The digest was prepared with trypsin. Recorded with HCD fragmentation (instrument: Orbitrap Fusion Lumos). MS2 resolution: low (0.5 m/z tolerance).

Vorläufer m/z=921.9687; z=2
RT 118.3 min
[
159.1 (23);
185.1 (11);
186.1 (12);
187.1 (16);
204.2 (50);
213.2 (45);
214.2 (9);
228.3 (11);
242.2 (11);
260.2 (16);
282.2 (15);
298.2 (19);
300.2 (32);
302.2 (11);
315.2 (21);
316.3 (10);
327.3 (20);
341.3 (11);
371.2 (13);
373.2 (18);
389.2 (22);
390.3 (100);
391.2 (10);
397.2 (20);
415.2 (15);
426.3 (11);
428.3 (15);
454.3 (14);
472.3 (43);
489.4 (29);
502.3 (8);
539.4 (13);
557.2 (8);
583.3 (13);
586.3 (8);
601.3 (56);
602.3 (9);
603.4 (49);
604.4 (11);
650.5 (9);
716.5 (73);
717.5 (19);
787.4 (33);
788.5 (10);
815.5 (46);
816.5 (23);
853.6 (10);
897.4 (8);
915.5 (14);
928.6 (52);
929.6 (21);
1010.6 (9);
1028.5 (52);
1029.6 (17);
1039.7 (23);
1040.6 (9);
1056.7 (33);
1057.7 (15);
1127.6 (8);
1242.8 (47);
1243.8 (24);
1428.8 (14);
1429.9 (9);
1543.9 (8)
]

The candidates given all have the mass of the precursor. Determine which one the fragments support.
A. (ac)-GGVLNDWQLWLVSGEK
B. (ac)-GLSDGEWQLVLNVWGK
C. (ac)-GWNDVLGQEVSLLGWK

B, namely (ac)-GLSDGEWQLVLNVWGK. Matched b and y ions: 0 for A, 20 for B and 1 for C.

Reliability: high, 99%
Peak labels: 159.1 = W immonium, 185.1 = a2, 186.1 = y2-18, 187.1 = y2-17, 204.2 = y2, 213.2 = b2, 282.2 = b3-18, 300.2 = b3, 373.2 = y3-17, 390.3 = y3, 391.2 = y3 isotope, 397.2 = b4-18, 415.2 = b4, 454.3 = b5-18, 472.3 = b5, 489.4 = y4, 583.3 = b6-18, 586.3 = y5-17, 601.3 = b6, 602.3 = b6 isotope, 603.4 = y5, 604.4 = y5 isotope, 716.5 = y6, 717.5 = y6 isotope, 787.4 = b7, 788.5 = b7 isotope, 815.5 = y7, 816.5 = y7 isotope, 897.4 = b8-18, 915.5 = b8, 928.6 = y8, 929.6 = y8 isotope, 1010.6 = b9-18, 1028.5 = b9, 1029.6 = b9 isotope, 1039.7 = y9-17, 1040.6 = y9-17 isotope, 1056.7 = y9, 1057.7 = y9 isotope, 1127.6 = b10, 1242.8 = y10, 1243.8 = y10 isotope, 1428.8 = y12, 1429.9 = y12 isotope, 1543.9 = y13